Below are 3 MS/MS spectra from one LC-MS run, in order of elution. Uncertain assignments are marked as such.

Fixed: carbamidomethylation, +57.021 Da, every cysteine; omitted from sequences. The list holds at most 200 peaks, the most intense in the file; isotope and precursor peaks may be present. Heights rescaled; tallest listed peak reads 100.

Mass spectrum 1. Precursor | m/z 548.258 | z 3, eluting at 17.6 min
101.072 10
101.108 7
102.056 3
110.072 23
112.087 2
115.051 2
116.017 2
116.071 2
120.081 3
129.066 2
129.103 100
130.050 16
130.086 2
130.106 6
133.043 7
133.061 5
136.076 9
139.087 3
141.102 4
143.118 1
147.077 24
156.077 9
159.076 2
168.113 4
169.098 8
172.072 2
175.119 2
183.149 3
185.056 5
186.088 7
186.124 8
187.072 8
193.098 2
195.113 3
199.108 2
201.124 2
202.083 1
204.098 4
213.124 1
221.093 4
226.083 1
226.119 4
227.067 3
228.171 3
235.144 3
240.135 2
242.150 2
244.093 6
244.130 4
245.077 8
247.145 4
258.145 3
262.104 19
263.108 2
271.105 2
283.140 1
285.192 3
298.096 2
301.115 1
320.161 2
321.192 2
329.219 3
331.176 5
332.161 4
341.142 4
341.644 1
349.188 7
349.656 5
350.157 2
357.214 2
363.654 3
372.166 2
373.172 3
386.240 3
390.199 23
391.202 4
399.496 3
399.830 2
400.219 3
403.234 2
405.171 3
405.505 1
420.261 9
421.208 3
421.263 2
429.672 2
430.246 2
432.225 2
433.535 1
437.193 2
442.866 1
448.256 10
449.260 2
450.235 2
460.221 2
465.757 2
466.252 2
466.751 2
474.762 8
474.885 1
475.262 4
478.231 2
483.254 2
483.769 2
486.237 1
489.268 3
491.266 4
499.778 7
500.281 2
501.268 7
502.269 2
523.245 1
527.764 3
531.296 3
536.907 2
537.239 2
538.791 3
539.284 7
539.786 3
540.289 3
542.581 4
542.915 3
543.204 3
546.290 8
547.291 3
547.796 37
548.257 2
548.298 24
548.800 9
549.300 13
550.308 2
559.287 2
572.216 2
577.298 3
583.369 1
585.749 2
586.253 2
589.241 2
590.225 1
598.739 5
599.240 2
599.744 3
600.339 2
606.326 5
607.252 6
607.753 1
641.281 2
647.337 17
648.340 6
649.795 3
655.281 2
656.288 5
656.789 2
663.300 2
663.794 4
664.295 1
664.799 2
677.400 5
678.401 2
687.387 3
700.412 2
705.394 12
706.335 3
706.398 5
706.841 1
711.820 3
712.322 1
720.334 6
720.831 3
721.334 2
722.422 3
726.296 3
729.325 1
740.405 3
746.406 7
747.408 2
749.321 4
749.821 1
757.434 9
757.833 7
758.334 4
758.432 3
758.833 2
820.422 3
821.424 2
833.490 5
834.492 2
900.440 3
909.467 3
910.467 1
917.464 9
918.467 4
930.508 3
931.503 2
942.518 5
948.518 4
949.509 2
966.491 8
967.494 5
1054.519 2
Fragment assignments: 204.10 is y2 +QG; 700.41 is y6; 757.43 is y7 +G; 917.46 is y8 +C; 1054.52 is y9 +H; 527.76 is y9(2+); 729.33 is y12(2+) +NEC; 757.83 is y13(2+) +G; 186.12 is b2 +KG; 589.24 is b5 +NEC; 726.30 is b6 +H; 363.65 is b6(2+); 607.25 is b10(2+); 663.79 is b11(2+) +I; 720.33 is b12(2+) +L; 186.09 is y2-18; 187.07 is y2-17; 740.41 is y7-17; 900.44 is y8-17; 663.30 is y11-18(2+); 749.32 is y13-17(2+); 168.11 is b2-18; 169.10 is b2-17; 283.14 is b3-17; 572.22 is b5-17; 598.74 is b10-17(2+); 655.28 is b11-17(2+); 711.82 is b12-17(2+); 101.11 is a1; 542.58 is prec-17(3+); 548.26 is prec(3+); 301.12 is internal GNE; 101.07 is Imm-Q; 102.06 is Imm-E; 110.07 is Imm-H; 112.09 is Imm-R-17; 133.04 is Imm-C(cam); 542.92 is prec-17(3+)+i; 599.24 is b10-17(2+)+i; 607.75 is b10(2+)+i; 664.30 is b11(2+)+i; 664.80 is b11(2+)+2i; 712.32 is b12-17(2+)+i; 720.83 is b12(2+)+i; 721.33 is b12(2+)+2i; 749.82 is y13-17(2+)+i; 758.33 is y13(2+)+i; 758.43 is y7+i; 758.83 is y13(2+)+2i; 918.47 is y8+i
Peptide: KGNECHCGNRILQG
P(correct): 0.99
Formula: C64H107N25O22S2
Looks chimeric with: KGYVTGVKDQ [z=2] - 147.08 is y1; 262.10 is y2; 349.19 is b3; 390.20 is y3; 448.26 is b4; 489.27 is y4; 546.29 is y5; 549.30 is b5; 606.33 is b6; 647.34 is y6; 705.39 is b7; 746.41 is y7; 833.49 is b8; 909.47 is y8; 948.52 is b9; 966.49 is y9

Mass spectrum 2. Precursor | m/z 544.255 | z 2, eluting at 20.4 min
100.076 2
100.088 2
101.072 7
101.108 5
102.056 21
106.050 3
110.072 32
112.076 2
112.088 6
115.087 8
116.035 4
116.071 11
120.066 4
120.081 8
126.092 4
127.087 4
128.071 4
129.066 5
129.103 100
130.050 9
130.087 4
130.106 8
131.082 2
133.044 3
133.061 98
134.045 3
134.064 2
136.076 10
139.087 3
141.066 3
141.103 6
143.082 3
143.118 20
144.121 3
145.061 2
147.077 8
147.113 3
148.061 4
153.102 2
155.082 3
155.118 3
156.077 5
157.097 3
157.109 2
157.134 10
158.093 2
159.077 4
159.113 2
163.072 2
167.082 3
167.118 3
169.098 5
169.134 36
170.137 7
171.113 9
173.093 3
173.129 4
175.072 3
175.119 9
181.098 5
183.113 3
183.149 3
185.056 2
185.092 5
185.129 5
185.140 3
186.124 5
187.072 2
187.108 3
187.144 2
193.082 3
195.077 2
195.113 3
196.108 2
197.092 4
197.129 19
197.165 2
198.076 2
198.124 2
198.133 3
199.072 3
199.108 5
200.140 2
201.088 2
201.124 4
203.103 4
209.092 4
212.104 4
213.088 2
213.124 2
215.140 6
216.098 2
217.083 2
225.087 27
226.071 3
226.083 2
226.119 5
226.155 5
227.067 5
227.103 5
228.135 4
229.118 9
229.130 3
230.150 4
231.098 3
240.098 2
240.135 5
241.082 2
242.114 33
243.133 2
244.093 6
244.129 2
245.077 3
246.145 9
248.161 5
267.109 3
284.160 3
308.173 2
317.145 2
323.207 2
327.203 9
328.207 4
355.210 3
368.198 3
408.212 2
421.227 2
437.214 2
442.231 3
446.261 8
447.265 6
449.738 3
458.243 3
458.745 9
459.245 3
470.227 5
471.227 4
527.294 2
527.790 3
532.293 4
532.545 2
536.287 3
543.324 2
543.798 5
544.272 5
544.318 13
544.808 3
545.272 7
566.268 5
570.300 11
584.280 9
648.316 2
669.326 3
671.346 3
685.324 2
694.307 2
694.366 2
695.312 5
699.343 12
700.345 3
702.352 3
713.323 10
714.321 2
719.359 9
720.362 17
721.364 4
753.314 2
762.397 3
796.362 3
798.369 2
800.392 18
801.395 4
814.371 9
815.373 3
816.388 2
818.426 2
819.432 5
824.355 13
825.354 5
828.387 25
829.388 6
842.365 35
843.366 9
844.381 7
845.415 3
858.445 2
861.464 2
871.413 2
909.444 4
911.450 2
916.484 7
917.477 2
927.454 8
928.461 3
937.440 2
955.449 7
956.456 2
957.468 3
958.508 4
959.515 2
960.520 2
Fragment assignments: no ion series assigned
Peptide: no reliable match

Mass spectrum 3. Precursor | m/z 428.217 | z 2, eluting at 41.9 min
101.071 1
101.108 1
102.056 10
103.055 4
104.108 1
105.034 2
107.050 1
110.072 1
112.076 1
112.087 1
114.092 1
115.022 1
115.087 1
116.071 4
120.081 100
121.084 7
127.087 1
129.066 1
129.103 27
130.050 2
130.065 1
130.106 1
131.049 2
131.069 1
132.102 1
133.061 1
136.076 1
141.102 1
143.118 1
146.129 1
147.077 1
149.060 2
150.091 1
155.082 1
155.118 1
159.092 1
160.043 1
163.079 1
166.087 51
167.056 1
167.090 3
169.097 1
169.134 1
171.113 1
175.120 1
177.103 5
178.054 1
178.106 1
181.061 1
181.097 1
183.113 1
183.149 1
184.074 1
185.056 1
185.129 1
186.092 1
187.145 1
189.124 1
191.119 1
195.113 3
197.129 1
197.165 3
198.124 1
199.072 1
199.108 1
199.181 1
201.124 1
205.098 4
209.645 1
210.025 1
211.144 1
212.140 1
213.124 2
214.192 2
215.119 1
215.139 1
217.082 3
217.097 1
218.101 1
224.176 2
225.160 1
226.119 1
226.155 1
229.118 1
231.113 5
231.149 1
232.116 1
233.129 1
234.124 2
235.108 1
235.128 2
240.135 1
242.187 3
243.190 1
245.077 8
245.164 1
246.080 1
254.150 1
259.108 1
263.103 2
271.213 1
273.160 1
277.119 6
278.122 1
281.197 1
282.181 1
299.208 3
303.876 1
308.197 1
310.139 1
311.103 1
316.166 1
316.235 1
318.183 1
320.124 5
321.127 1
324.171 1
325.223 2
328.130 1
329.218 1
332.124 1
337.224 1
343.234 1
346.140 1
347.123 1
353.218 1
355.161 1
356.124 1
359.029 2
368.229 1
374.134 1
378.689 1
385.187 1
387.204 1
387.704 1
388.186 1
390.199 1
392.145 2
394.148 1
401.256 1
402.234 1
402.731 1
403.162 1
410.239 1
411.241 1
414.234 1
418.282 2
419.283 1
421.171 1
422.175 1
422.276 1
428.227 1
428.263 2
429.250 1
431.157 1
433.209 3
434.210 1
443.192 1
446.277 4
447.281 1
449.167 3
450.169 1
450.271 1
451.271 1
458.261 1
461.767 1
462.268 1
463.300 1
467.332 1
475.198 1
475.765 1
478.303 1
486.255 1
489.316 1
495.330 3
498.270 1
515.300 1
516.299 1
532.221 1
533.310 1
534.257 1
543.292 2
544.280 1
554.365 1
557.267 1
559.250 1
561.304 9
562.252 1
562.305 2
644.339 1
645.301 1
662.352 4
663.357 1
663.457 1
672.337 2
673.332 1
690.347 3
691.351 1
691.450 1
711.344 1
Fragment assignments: 166.09 is y1 +F; 242.19 is b2 +KL; 299.21 is b3 +G; 446.28 is b4 +F; 561.30 is b5 +D; 690.35 is b6 +E; 277.12 is y2-18; 392.15 is y3-18; 224.18 is b2-18; 225.16 is b2-17; 281.20 is b3-18; 282.18 is b3-17; 543.29 is b5-18; 544.28 is b5-17; 672.34 is b6-18; 101.11 is a1; 214.19 is a2; 271.21 is a3; 418.28 is a4; 533.31 is a5; 662.35 is a6; 143.12 is internal LG-28; 171.11 is internal LG; 177.10 is internal GF-28; 205.10 is internal GF; 217.08 is internal DE-28; 235.11 is internal FD-28; 245.08 is internal DE; 263.10 is internal FD; 318.18 is internal LGF; 320.12 is internal GFD; 433.21 is internal LGFD; 449.17 is internal GFDE; 102.06 is Imm-E; 120.08 is Imm-F; 121.08 is Imm-F+i; 167.09 is y1+i; 178.11 is internal GF-28+i; 243.19 is b2+i; 246.08 is internal DE+i; 278.12 is y2-18+i; 321.13 is internal GFD+i; 419.28 is a4+i; 434.21 is internal LGFD+i; 447.28 is b4+i; 450.17 is internal GFDE+i; 562.31 is b5+i; 663.36 is a6+i; 691.35 is b6+i
Peptide: KLGFDEF
P(correct): 0.85
Other candidates: something unlisted (confidence 0.15)
Formula: C41H58N8O12

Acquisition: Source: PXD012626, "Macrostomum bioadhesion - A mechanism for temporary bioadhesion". The sample is from Macrostomum lignano. Experimental condition: strain: DV1; material: tail tissue; extract: deglycosylated. Cleaved with Lys-N. MS2 spectra: HCD, acquired on Q Exactive.